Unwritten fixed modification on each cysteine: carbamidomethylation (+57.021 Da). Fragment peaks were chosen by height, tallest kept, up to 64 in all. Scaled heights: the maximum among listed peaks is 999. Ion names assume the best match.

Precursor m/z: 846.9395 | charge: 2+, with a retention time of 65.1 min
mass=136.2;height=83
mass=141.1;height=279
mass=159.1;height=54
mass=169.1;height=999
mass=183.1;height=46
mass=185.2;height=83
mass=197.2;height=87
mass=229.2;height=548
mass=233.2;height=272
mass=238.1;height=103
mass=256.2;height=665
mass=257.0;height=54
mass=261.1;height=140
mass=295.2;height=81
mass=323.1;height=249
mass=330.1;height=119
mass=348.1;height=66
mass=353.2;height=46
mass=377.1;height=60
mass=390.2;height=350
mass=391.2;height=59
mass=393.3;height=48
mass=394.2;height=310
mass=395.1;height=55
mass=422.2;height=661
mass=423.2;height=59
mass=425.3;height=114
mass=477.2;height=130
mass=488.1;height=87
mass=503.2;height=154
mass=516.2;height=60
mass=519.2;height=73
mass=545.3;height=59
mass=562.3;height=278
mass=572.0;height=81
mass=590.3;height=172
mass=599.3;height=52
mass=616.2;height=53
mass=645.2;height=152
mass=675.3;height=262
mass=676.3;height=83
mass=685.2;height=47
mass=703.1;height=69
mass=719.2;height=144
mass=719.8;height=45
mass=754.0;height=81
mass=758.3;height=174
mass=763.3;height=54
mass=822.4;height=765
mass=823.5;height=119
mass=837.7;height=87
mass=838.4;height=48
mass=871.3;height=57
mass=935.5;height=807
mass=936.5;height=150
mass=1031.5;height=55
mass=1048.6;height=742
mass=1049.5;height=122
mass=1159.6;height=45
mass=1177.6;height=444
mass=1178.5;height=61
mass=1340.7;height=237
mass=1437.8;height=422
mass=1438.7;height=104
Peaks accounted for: 562.3 is y5; 675.3 is y6 +L; 822.4 is y7 +F; 935.5 is y8 +I; 1048.6 is y9 +I; 1177.6 is y10 +E; 1340.7 is y11 +Y; 1437.8 is y12 +P; 719.8 is y12++; 169.1 is b2 +PA; 256.2 is b3 +S; 353.2 is b4 +P; 516.2 is b5 +Y; 645.2 is b6 +E; 758.3 is b7 +I; 871.3 is b8 +I; 545.3 is y5-NH3; 1031.5 is y9-NH3; 1159.6 is y10-H2O; 754.0 is y13-H2O++; 238.1 is b3-H2O; 141.1 is a2; 837.7 is precursor-H2O++; 136.2 is imm(Y); 676.3 is y6 M+1; 823.5 is y7 M+1; 936.5 is y8 M+1; 1049.5 is y9 M+1; 1178.5 is y10 M+1; 1438.7 is y12 M+1
Proposed peptides:
  PASPYEIIFLRDSQG | 0.99
Monoisotopic mass: 1691.8519 Da
Precursor mass error: +7.4 ppm
Share of listed intensity explained: 62%
Cleavages seen: 9 of 14
Observed mass: 1691.864 Da
Peptide ends: one end was not made by the enzyme

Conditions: Sample source (organism): Sus scrofa domesticus. The study asks which proteins in seminal plasma extracellular vesicles relate to sperm motility in boars. Eight Duroc boars were split into high and low sperm motility groups (four each), and vesicle proteomes were compared by label-free LC-MS/MS alongside whole-transcriptome sequencing. Proteins were proteolysed with trypsin. The experiment used HCD for fragmentation. Fragment tolerance: 0.5 m/z.